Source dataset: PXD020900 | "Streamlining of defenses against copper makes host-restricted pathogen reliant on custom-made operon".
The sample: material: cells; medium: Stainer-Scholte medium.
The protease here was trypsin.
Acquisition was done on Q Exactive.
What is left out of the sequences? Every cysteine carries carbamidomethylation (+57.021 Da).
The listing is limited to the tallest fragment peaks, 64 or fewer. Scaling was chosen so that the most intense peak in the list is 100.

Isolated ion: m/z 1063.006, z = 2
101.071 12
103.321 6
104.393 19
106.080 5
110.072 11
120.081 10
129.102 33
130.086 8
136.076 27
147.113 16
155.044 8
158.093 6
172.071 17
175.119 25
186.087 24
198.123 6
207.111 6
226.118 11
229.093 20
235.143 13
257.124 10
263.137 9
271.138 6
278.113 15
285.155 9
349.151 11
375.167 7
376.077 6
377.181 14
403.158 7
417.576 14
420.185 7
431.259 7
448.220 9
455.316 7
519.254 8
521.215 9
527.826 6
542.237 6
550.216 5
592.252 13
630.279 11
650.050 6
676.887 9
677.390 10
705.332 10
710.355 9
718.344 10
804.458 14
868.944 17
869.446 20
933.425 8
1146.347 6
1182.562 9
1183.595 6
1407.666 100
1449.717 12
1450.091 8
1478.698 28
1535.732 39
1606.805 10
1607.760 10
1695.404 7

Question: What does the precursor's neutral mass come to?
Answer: Taking the proton mass 1.00728 off the m/z and then multiplying by 2 gives 2123.997 Da.

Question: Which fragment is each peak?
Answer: y13 = 1407.666 | y14 = 1478.698 | Imm-Y = 136.076 | y1 = 175.119 | b3 = 377.181 | a2 = 235.143 | y5 = 592.252 | Imm-Q = 101.071 | internal YNA = 349.151 | b6-NH3 = 630.279 | y6 = 705.332 | b7 = 718.344 | internal NAA = 257.124 | b2 = 263.137 | y4 = 521.215 | y11 = 1182.562 | b4 = 448.220 | b5 = 519.254 | internal YNAA = 420.185 | y1-NH3 = 158.093 | internal AAQ = 271.138

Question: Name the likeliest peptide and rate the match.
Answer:
* VYNAAQAPQGGTVYLACADR (confidence 0.99)